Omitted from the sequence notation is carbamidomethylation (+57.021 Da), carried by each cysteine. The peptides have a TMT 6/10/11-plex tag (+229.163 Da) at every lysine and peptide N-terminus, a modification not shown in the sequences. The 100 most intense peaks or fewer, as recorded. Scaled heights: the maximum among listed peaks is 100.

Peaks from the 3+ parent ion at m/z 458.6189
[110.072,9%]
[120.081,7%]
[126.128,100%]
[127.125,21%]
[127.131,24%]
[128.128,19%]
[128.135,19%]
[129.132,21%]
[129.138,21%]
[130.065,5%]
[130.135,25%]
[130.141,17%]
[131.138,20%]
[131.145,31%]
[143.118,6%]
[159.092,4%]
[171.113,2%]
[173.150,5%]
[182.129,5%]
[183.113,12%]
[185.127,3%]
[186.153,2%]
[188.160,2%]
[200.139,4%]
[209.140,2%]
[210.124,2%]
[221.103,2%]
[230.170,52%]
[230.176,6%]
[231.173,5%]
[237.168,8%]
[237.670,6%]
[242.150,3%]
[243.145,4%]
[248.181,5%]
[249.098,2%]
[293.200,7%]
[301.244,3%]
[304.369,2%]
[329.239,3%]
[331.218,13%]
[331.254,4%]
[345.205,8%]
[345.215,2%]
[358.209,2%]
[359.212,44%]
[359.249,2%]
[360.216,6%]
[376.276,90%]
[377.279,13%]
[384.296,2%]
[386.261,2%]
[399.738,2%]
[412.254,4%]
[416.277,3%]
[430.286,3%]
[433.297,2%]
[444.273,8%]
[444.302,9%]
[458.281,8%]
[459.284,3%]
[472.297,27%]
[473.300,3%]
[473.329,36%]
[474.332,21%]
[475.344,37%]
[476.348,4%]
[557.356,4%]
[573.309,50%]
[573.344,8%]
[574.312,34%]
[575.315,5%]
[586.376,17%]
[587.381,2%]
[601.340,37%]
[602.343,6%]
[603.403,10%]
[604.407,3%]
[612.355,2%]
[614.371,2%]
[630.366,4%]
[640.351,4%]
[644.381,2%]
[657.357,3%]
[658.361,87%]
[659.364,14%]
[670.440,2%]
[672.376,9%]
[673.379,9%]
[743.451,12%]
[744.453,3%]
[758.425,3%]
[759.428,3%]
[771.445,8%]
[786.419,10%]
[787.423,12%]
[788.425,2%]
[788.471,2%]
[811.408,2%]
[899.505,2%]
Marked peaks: 376.276: y1+ +K, 475.344: y2+ +V, 603.403: y3+ +Q, 359.212: b1+ +E, 472.297: b2+ +L, 601.340: b3+ +E, 658.361: b4+ +G, 771.445: b5+ +L, 899.505: b6+ +Q, 359.249: y1-NH3+, 586.376: y3-NH3+, 640.351: b4-H2O+, 331.218: a1+, 444.302: a2+, 573.344: a3+, 630.366: a4+, 743.451: a5+, 143.118: internal-GL-CO, 171.113: internal-GL, 242.150: internal-LQ, 230.170: whole tag, 126.128: tag reporter, 127.125: tag reporter, 127.131: tag reporter, 128.128: tag reporter, 128.135: tag reporter, 129.132: tag reporter, 129.138: tag reporter, 130.135: tag reporter, 130.141: tag reporter, 131.138: tag reporter, 131.145: tag reporter, 231.173: whole tag iso1, 360.216: b1+ iso1, 377.279: y1+ iso1, 473.300: b2+ iso1, 476.348: y2+ iso1, 587.381: y3-NH3+ iso1, 602.343: b3+ iso1, 604.407: y3+ iso1, 659.364: b4+ iso1, 744.453: a5+ iso1
Putative IDs:
#1 ELEGLQVK - very high, 99%
Modifications: only the fixed ones | Formula: C56[13C]8H110N12[15N]2O18 | Theoretical neutral mass: 1372.8332 Da | Backbone bonds with an ion: 7 of 7 | From protein: Alpha-taxilin (TXLNA, P40222) | Location: 456-463 | Organism: Homo sapiens

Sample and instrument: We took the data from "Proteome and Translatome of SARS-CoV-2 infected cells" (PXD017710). The sample was sourced from Homo sapiens. Conditions of this sample: run type: fraction series; material: cells; fraction: 4. Protein digestion was performed with trypsin. Setup: Q Exactive HF, HCD.